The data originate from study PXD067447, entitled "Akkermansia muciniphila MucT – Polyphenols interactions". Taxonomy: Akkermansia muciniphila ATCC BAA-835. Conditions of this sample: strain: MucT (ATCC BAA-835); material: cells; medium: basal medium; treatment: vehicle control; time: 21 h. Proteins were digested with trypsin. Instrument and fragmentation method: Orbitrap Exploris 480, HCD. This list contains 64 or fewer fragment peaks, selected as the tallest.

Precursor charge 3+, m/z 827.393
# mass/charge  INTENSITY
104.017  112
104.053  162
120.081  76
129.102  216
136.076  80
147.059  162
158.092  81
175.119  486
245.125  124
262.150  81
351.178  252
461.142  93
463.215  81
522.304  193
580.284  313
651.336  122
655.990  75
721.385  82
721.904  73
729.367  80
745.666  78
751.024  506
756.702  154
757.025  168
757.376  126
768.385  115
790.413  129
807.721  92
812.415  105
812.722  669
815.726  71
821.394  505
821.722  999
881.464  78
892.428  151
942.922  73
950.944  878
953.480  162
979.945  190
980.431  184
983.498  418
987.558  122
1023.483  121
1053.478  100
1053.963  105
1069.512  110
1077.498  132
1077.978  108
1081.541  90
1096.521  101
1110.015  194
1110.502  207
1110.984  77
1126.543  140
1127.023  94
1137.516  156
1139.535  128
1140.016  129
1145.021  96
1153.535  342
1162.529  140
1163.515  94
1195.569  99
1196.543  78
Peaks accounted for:
mz,ion
175.119,y1 +R
262.150,y2 +S
522.304,y4 +FL
651.336,y5 +E
950.944,y15^2+
756.702,y19^3+
580.284,b6
892.428,b9 +PTN
1023.483,b10 +M
1137.516,b11 +N
979.945,b17^2+
1053.478,b18^2+ +F
1110.015,b19^2+ +L
1153.535,b20^2+ +S
158.092,y1-NH3
245.125,y2-NH3
790.413,y6-NH3
953.480,y7-NH3
1081.541,y8-NH3
1195.569,y9-NH3
1077.498,y18-NH3^2+
1145.021,b20-NH3^2+
821.394,precursor-H2O^3+
821.722,precursor-NH3^3+
104.053,immonium M
120.081,immonium F
136.076,immonium Y
Likeliest peptide: (pyro)-QTPGGRPTNMNMNQYREFLSR
Conf.: 90%
Mods: cyclisation to pyroglutamate on the N-terminus; Molecular formula: C104H162N34O33S2; Explained intensity: 53%; Bond coverage: 10 of 20; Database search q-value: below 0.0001; From protein: PA14 domain-containing protein (Amuc_1246, B2URI6); Residues: 159-179; Protein's organism: Akkermansia muciniphila; Measured neutral mass: 2479.157 Da